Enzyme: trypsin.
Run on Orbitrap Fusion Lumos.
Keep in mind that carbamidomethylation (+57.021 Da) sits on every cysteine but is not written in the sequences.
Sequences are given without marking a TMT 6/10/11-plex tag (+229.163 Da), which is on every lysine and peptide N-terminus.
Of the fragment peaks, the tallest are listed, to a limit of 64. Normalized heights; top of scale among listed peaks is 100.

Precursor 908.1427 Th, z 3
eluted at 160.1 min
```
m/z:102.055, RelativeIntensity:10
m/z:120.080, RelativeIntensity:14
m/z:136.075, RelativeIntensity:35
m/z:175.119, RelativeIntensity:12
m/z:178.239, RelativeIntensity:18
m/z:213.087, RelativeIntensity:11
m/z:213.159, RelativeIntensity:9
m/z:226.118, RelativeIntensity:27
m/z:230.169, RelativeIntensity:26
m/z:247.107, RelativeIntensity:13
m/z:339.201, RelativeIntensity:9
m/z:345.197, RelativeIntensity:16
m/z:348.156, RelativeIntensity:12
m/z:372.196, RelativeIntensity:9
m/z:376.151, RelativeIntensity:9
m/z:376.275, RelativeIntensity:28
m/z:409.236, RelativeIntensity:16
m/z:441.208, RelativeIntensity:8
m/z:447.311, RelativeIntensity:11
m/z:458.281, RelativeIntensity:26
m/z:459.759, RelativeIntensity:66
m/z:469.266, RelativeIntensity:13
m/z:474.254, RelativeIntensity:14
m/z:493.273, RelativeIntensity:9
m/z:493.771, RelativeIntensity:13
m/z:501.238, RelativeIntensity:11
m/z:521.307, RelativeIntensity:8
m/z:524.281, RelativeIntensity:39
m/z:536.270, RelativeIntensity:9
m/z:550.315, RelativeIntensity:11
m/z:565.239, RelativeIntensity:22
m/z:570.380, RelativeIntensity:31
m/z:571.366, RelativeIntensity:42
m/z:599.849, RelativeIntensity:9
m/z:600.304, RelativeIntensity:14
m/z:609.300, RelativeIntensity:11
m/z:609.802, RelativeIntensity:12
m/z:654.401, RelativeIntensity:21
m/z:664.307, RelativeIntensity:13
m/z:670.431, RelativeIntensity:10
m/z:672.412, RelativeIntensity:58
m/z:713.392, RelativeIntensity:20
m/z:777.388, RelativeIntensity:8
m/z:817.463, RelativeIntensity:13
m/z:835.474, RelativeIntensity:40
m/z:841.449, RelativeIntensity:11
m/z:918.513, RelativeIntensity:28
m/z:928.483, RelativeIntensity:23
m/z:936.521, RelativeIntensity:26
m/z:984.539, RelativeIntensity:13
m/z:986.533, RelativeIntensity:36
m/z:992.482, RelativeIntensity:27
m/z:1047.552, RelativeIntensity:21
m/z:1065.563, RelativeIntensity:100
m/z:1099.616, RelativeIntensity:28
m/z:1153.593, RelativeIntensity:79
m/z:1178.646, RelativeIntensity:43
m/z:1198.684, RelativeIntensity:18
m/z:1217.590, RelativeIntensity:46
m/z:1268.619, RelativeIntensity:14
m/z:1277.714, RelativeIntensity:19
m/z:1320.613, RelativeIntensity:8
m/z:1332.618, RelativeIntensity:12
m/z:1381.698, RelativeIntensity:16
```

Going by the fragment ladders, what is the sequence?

Neutral precursor mass: 2721.406 Da, from m/z 908.1427 at charge 3+.

y ions in order from the C-terminus, measured from water plus a proton (19.018):
y1 175.119: +156.101 = R
y ion 565.239: +390.120 = a gap of unknown composition
y ion 664.307: +99.068 = V
y ion 777.388: +113.081 = L/I
y ion 992.482: +215.094 = possibly N + T, or Q + S
y ion 1217.590: +225.108 = possibly P + Q
y ion 1332.618: +115.028 = D
Last y ion to MH+: 1389.80 = a gap of unknown composition

The b series goes from the N-terminus, and its starting value is a proton (1.007):
b1 345.197: +344.190 = D with the terminal +229.16
b2 458.281: +113.084 = L/I
b3 571.366: +113.085 = L/I
b4 672.412: +101.046 = T
b5 835.474: +163.062 = Y
b6 936.521: +101.047 = T
b7 1065.563: +129.042 = E
b8 1178.646: +113.083 = L/I
b9 1277.714: +99.068 = V

Between the cleavages of b 1277.714 and y 1332.618, by the precursor mass: 113.09 = L/I

Together the steps give DLLTYTELVLD{225.108}{215.094}LV{390.120}R, with each open stretch written as its mass. L = Leu or Ile.

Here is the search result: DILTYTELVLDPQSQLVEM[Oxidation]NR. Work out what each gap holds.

PQ weighs 225.111, for the gap of 225.108.
SQ weighs 215.091, for the gap of 215.094.
EM[Oxidation]N weighs 390.121, for the gap of 390.120.
Peptide mass: 2721.410 Da (calculated).

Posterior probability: 99%
Fragment matches: 1065.563 = b7; 1153.593 = y10-CH4SO; 672.412 = b4; 1217.590 = y10; 1178.646 = b8; 571.366 = b3; 835.474 = b5; 136.075 = imm Y; 918.513 = b6-H2O; 992.482 = y8; 226.118 = internal PQ; 936.521 = b6; 458.281 = b2; 230.169 = intact tag; 928.483 = y8-CH4SO; 565.239 = y4; 1047.552 = b7-H2O; 654.401 = b4-H2O; 713.392 = y6-CH4SO; 1277.714 = b9; 1381.698 = y12-CH4SO; 345.197 = b1; 1268.619 = y11-CH4SO; 664.307 = y5; 817.463 = b5-H2O; 175.119 = y1; 609.802 = y10++ isotope; 1332.618 = y11; 213.087 = internal DP; 501.238 = y4-CH4SO; 841.449 = y7-CH4SO; 609.300 = y10++; 102.055 = imm E; 213.159 = internal LV; 372.196 = y3-CH4SO; 376.151 = internal VEM[Oxidation]; 777.388 = y6; 441.208 = internal PQSQ